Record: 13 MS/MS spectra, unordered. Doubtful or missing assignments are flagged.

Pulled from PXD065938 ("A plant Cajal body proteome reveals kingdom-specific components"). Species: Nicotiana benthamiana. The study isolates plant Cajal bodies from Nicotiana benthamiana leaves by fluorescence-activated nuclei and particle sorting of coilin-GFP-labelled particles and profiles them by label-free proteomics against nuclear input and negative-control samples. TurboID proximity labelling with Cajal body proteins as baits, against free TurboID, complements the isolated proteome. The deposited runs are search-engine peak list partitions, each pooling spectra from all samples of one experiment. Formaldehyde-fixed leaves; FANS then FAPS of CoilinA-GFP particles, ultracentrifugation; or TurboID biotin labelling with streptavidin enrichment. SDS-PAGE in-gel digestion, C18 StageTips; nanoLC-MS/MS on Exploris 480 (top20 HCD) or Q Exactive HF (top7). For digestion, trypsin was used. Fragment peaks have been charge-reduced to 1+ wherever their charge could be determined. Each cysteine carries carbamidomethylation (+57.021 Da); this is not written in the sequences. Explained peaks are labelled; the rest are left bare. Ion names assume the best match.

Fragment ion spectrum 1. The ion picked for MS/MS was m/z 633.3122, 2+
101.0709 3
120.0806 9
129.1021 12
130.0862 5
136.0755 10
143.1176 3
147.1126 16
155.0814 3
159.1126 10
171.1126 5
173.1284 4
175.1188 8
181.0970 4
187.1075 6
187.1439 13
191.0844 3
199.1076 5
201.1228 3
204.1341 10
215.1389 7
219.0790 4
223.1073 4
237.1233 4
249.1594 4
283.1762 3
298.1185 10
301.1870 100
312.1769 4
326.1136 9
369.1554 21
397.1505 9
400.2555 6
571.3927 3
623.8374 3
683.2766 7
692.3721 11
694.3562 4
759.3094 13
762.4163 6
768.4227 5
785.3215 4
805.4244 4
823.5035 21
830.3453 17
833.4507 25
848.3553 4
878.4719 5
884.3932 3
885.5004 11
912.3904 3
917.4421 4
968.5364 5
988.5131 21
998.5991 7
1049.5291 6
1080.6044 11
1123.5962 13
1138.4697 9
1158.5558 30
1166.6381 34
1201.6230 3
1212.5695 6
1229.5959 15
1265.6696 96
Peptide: unassigned

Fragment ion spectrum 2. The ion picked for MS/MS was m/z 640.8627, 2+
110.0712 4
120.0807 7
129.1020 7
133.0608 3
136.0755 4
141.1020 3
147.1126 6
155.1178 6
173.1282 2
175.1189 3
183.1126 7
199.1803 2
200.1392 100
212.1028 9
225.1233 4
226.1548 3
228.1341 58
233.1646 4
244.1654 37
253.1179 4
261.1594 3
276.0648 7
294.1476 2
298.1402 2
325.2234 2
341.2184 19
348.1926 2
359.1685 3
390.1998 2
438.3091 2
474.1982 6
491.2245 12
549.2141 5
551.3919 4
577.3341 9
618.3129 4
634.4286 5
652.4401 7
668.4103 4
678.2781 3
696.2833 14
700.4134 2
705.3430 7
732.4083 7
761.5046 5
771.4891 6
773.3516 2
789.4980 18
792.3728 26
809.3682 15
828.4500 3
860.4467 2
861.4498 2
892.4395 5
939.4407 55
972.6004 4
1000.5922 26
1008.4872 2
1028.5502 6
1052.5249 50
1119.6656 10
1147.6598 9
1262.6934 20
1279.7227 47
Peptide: unidentified

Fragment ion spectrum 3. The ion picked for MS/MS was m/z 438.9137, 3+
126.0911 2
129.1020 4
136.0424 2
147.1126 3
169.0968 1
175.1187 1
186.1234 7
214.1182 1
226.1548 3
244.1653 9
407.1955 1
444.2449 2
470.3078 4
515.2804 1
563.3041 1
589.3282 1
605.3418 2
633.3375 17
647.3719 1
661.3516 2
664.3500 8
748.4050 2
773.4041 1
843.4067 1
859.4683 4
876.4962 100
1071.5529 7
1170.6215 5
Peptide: none found

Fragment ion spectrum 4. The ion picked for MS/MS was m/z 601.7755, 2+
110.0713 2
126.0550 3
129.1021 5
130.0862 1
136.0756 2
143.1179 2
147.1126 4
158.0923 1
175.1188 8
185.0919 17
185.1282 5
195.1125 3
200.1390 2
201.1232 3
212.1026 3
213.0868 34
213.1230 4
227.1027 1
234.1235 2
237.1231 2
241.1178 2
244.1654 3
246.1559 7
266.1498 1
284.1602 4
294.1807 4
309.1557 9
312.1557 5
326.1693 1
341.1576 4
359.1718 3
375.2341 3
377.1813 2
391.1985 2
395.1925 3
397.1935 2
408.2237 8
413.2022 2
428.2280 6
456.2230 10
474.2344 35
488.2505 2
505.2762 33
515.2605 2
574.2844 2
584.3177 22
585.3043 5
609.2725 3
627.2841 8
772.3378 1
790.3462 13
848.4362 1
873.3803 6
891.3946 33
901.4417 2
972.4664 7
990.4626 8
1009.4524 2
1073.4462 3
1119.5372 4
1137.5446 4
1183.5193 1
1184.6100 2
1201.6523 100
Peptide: no confident match

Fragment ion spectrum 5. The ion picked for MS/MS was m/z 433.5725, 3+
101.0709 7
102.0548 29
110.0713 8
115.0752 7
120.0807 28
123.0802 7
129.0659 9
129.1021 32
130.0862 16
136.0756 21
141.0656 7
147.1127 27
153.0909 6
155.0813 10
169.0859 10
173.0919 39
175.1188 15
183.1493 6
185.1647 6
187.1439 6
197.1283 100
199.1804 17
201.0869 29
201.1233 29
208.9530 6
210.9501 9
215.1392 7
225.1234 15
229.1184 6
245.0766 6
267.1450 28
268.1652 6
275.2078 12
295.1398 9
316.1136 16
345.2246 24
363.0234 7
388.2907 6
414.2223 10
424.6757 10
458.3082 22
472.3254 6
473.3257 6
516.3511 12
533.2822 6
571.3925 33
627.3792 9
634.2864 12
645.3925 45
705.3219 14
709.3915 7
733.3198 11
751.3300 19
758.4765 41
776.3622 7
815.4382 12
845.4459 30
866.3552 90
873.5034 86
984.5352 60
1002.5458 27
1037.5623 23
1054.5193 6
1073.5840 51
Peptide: no peptide assigned

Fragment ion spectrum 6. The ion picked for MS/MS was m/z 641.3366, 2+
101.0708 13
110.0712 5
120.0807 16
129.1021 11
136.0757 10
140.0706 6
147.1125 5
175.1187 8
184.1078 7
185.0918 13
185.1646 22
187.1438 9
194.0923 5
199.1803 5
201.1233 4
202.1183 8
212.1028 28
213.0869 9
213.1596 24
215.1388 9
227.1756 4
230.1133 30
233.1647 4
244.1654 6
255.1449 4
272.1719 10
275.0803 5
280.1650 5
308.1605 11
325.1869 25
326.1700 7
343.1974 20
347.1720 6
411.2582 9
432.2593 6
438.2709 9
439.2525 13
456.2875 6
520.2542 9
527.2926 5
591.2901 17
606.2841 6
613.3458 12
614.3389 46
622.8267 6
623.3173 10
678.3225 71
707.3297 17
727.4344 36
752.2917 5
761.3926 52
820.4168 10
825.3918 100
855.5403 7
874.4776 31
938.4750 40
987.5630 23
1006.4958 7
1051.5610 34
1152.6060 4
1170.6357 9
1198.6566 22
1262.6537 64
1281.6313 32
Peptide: not identified

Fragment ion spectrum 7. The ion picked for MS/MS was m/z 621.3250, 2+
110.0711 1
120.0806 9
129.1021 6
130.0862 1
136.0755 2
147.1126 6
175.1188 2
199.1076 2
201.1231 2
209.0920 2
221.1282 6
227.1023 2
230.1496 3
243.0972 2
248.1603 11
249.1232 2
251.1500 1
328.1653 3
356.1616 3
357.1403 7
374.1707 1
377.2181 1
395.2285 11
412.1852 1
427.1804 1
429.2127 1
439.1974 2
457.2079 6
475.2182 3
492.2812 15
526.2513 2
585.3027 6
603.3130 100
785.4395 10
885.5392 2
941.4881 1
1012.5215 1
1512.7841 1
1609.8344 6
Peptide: none found

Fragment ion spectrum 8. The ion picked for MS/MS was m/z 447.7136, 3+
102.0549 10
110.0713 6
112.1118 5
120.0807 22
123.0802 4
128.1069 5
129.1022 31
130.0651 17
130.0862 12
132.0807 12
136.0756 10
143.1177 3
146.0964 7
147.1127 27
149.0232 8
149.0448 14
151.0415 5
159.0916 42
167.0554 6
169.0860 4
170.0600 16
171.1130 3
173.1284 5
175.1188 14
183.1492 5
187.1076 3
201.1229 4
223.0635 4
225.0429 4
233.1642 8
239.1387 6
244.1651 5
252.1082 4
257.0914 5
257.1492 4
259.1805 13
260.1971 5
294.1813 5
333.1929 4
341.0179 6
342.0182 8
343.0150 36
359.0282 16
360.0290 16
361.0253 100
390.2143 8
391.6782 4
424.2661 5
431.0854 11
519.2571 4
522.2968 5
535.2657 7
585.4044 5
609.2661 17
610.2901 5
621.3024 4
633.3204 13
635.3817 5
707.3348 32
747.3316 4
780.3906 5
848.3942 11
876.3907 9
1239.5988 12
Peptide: no confident match

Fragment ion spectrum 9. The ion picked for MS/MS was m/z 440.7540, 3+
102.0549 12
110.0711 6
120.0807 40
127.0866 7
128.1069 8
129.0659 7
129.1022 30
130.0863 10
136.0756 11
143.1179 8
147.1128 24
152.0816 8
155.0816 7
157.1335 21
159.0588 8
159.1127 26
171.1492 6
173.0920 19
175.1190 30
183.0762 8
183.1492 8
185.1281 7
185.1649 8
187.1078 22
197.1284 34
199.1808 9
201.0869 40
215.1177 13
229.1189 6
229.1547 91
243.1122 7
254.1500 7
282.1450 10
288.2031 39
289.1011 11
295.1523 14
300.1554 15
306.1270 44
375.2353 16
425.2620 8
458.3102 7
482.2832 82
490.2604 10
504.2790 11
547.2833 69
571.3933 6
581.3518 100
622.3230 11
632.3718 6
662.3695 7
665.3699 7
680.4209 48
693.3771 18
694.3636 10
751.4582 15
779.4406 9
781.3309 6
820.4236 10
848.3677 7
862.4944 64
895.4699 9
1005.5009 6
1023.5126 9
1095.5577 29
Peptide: no peptide assigned

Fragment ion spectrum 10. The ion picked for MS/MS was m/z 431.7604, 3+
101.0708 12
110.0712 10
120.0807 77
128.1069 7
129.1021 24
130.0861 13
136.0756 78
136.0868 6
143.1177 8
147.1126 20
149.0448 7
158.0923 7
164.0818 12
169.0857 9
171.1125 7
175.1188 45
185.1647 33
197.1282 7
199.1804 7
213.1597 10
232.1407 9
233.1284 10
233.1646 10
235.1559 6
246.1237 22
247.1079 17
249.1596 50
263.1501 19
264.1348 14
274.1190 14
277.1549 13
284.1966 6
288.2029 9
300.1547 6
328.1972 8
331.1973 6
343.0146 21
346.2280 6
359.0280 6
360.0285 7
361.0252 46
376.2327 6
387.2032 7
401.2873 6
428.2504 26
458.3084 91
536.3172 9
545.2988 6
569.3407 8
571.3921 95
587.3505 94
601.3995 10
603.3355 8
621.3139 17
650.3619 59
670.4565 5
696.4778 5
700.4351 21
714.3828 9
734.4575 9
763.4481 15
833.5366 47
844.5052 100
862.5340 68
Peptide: no confident match

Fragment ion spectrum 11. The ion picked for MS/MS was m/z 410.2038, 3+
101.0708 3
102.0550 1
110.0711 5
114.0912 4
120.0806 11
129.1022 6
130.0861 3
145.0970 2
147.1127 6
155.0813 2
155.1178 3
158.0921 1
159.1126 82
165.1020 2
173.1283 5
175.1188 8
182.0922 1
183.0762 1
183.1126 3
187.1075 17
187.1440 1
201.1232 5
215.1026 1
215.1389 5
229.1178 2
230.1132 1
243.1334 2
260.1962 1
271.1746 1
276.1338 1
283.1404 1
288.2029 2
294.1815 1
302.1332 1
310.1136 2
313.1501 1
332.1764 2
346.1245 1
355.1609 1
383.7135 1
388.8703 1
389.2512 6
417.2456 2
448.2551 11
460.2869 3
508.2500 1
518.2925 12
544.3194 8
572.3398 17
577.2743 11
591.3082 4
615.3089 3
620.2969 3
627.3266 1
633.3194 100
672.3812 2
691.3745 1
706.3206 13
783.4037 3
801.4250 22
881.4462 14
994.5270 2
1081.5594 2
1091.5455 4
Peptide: no confident match

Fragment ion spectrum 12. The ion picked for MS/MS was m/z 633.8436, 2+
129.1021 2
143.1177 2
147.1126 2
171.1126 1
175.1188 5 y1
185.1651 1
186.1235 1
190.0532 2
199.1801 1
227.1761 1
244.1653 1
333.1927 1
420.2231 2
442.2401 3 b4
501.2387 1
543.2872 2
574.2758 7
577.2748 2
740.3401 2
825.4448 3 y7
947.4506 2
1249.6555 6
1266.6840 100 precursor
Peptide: RAVDYTSTVVR
Confidence: 60%

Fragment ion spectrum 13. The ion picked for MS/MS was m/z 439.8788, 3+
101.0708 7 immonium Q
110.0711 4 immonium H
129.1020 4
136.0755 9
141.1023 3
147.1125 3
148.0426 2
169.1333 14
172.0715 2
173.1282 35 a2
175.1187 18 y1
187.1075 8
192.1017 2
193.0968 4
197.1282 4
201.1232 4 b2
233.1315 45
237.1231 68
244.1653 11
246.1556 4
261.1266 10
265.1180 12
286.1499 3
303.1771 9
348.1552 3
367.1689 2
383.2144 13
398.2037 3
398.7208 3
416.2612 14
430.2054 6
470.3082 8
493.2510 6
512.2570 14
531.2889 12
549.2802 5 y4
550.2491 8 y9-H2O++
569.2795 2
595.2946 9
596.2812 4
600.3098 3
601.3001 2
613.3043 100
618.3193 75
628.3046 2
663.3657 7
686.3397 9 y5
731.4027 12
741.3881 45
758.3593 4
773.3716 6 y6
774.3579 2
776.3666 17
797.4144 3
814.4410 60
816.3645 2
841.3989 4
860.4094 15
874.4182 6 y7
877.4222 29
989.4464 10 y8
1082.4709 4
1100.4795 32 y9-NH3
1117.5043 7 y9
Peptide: SIQDTSHCTIR
Confidence: 98%